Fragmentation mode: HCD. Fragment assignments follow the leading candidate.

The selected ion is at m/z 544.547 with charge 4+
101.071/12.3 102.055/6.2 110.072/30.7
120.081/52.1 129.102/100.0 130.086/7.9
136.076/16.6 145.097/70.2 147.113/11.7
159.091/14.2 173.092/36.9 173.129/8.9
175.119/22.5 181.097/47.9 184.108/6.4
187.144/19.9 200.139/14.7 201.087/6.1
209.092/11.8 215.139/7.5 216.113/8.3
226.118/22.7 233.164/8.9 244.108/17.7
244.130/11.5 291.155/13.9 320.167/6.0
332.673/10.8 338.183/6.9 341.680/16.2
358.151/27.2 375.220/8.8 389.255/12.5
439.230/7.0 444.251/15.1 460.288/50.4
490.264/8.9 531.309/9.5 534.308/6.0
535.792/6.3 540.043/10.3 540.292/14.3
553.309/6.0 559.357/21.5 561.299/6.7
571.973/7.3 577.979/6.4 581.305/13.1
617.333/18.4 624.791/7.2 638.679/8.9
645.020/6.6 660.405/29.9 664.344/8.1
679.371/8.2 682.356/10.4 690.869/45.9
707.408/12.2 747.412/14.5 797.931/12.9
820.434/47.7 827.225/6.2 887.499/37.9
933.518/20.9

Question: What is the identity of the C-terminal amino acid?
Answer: Arginine (R)

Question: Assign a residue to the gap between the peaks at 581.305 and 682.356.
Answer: Observed 101.051, residue mass 101.048, matched to threonine (T).

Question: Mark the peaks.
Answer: y1 +R = 175.12, y3 +TL = 389.26, y4 +A = 460.29, y5 +V = 559.36, y6 +T = 660.41, y7 +C(cam) = 820.43, y8 +L = 933.52, y9^2 +K = 531.31, y11^2 +GD = 617.33, y12^2 +F = 690.87, y13^2 +L = 747.41, y14^2 +T = 797.93, y15^3 +H = 577.98, b2 +DK = 244.13, b5 +SLH = 581.31, b5^2 = 291.16, b6 +T = 682.36, b6^2 = 341.68, b2-18 = 226.12, b6-18 = 664.34, b6-18^2 = 332.67, a5 = 553.31, parent-18^4 = 540.04, parent-17^4 = 540.29, int(AT-28) = 145.10, int(AT) = 173.09, int(TL-28) = 187.14, int(TL) = 215.14, int(SLH) = 338.18, int(SLHT) = 439.23, Imm-H = 110.07, Imm-F = 120.08

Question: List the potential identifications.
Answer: DKSLHTLFGDKLC(cam)TVATLR
Confidence: secure

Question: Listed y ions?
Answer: y1, y3, y4, y5, y6, y7, y8, y9, y11, y12, y13, y14 and y15.

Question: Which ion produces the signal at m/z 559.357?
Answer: The ion observed at m/z 559.357 is y5. It represents the last 5 residues (VATLR), charge 1+.

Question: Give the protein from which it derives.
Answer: Albumin (ALB, P02768), residues 87 to 105.